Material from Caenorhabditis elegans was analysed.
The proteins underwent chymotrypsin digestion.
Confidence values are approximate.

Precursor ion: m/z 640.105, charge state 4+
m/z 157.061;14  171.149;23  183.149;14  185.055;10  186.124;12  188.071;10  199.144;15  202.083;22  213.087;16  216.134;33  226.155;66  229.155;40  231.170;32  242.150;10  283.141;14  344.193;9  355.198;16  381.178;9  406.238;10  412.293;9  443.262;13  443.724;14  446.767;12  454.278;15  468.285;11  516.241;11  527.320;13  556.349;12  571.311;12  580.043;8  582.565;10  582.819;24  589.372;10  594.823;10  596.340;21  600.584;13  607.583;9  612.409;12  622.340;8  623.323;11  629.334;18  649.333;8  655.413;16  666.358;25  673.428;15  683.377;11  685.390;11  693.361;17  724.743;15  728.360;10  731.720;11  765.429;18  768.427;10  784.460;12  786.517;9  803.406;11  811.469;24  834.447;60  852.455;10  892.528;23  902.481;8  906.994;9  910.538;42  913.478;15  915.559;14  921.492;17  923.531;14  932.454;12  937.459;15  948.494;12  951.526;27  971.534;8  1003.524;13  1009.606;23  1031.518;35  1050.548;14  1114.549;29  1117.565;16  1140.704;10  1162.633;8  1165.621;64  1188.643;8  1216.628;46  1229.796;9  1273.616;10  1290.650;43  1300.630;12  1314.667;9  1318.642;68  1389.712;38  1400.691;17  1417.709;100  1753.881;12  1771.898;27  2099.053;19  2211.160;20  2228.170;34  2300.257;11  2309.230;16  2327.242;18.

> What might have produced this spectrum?
SNGKEVDRIDGFVPKEIQSKVVL
Reliability: 0.99

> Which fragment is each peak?
- 231.170: y2
- 673.428: y6
- 786.517: y7
- 915.559: y8
- 1140.704: y10
- 202.083: b2
- 516.241: b5
- 443.724: b8²⁺
- 1114.549: b10
- 1318.642: b12
- 1417.709: b13
- 1771.898: b16
- 1050.548: b19²⁺
- 2228.170: b20
- 2327.242: b21
- 655.413: y6-H2O
- 185.055: b2-NH3
- 1300.630: b12-H2O
- 1400.691: b13-NH3
- 1753.881: b16-H2O
- 2211.160: b20-NH3
- 2309.230: b21-H2O
- 1290.650: a12
- 1389.712: a13
- 344.193: internal QSK
- 355.198: internal PKE
- 443.262: internal QSKV
- 468.285: internal PKEI
- 596.340: internal PKEIQ
- 683.377: internal PKEIQS

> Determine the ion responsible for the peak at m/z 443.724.
Ion b8²⁺ is the peak at m/z 443.724: the first 8 residues (SNGKEVDR), charge 2+.